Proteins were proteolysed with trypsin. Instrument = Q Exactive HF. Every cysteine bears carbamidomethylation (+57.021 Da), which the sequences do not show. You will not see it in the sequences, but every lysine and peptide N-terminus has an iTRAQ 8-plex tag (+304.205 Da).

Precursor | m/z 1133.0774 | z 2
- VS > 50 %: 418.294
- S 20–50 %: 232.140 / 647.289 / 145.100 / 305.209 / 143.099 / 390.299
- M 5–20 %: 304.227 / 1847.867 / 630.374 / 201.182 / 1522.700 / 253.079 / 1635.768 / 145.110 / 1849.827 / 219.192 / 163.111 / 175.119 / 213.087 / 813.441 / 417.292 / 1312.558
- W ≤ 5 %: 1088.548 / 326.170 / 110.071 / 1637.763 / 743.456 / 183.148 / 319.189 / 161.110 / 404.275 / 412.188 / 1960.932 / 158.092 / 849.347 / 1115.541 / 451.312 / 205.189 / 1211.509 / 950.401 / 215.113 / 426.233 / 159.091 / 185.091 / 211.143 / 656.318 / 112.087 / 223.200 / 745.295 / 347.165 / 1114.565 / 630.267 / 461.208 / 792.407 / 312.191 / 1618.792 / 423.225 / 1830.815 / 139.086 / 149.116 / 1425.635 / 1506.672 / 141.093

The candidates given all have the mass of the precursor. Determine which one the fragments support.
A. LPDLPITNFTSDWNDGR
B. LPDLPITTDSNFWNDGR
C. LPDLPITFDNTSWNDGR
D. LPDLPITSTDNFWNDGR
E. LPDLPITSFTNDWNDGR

Selected: A, LPDLPITNFTSDWNDGR.

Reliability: 0.99
Annotated peaks: Imm-R-NH3 112.087, y1-NH3 158.092, Imm-W 159.091, y1 175.119, LP-CO internal 183.148, PD-CO internal 185.091, LP internal 211.143, PD internal 213.087, y2-NH3 215.113, y2 232.140, tag ion 305.209, PIT internal 312.191, PDL internal 326.170, y3 347.165, a1 390.299, b1 418.294, PDLP internal 423.225, PITN internal 426.233, y4 461.208, y5-NH3 630.267, b3 630.374, y5 647.289, b4 743.456, y6-NH3 745.295, y7 849.347, y8 950.401, y10 1211.509, y11 1312.558, y12 1425.635, y13 1522.700, y14 1635.768, y16-NH3 1830.815, y16 1847.867